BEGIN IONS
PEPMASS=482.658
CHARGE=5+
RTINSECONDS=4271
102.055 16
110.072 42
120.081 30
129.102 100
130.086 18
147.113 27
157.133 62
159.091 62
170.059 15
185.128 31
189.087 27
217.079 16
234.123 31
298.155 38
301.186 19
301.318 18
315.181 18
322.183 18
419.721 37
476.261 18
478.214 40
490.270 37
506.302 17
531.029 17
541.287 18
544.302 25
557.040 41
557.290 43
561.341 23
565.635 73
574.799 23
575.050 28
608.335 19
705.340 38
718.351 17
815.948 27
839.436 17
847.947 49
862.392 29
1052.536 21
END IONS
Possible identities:
  LASEWKPEIRLPSGSDHVM(+15.99)LK - strong, 90%
Mods: oxidation on M19; Calculated monoisotopic mass: 2408.2522 Da; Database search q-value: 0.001; Protein: Neural cell adhesion molecule 1 (Ncam1, P13595); Protein's organism: Mus musculus; Measured neutral mass: 2408.254 Da; Peptide ends: one end was not made by the enzyme; Order not fixed by the main ion series: L1-A2, S3-W5, P7-E8, I9-D16, V18-L20
Assigned peaks: [(102.055, "Imm-E"), (110.072, "Imm-H"), (129.102, "y(1)-H2O"), (130.086, "y(1)-NH3"), (147.113, "y(1)"), (157.133, "a(2)"), (159.091, "Imm-W"), (185.128, "b(2)"), (322.183, "y(5)^2"), (490.270, "y(13)^3"), (506.302, "y(4)"), (565.635, "y(15)^3"), (608.335, "y(16)^3"), (815.948, "y(15)-CH4SO^2"), (839.436, "y(15)-NH3^2"), (847.947, "y(15)^2")]

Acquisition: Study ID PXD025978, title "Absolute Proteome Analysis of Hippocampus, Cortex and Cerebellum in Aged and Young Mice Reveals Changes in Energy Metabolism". The material is from Mus musculus. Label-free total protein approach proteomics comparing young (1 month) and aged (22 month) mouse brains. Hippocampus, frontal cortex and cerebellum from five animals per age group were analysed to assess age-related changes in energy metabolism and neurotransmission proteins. Experimental condition: strain: C57BL/10J; extract: SDS lysate, MED FASP LysC and trypsin digest. Protease: trypsin. Fragment spectra were generated by HCD and measured on Q Exactive HF.